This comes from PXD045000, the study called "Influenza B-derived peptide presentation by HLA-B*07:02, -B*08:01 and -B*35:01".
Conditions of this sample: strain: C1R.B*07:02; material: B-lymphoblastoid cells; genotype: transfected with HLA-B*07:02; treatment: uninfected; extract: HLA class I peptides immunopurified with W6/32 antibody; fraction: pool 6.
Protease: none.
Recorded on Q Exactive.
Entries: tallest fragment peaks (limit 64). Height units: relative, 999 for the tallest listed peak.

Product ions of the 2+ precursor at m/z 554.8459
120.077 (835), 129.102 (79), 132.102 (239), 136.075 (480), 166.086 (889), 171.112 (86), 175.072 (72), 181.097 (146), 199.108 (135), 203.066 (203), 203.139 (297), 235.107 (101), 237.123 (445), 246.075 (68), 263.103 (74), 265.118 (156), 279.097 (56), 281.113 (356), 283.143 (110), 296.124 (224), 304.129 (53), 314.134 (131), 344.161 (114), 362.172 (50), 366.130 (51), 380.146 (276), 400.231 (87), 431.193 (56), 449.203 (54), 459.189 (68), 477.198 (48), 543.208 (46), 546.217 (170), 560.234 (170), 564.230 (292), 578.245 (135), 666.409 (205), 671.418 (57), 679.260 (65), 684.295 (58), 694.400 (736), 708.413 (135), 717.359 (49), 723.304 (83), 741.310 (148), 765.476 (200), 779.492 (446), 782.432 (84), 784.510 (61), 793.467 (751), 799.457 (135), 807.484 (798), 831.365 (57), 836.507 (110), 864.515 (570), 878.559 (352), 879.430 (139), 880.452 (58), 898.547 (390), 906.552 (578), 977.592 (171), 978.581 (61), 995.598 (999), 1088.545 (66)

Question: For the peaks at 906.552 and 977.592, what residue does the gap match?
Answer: That is a gap of 71.040, so it matches alanine (A) (residue mass 71.037).

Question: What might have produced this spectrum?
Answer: IPNLRNVVAL
Confidence in the match: near certain
Lower-ranked matches: n/a

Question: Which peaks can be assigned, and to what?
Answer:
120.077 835 unknown
129.102 79 unknown
132.102 239 y1+
136.075 480 unknown
166.086 889 unknown
171.112 86 unknown
175.072 72 unknown
181.097 146 unknown
199.108 135 unknown
203.066 203 unknown
203.139 297 y2+
235.107 101 unknown
237.123 445 unknown
246.075 68 unknown
263.103 74 unknown
265.118 156 unknown
279.097 56 unknown
281.113 356 unknown
283.143 110 unknown
296.124 224 unknown
304.129 53 unknown
314.134 131 unknown
344.161 114 unknown
362.172 50 unknown
366.130 51 unknown
380.146 276 unknown
400.231 87 unknown
431.193 56 unknown
449.203 54 unknown
459.189 68 unknown
477.198 48 unknown
543.208 46 unknown
546.217 170 unknown
560.234 170 unknown
564.230 292 unknown
578.245 135 unknown
666.409 205 unknown
671.418 57 y6+
679.260 65 unknown
684.295 58 unknown
694.400 736 int. PNLRNV
708.413 135 b6+
717.359 49 unknown
723.304 83 unknown
741.310 148 unknown
765.476 200 unknown
779.492 446 a7+
782.432 84 unknown
784.510 61 y7+
793.467 751 unknown
799.457 135 unknown
807.484 798 b7+
831.365 57 unknown
836.507 110 unknown
864.515 570 unknown
878.559 352 a8+
879.430 139 unknown
880.452 58 unknown
898.547 390 y8+
906.552 578 b8+
977.592 171 b9+
978.581 61 y9-NH3+
995.598 999 y9+
1088.545 66 unknown

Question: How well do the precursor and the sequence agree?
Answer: Since the calculated m/z is 554.8455, the error works out to +0.7 ppm.

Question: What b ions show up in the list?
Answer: b6, b7, b8 and b9.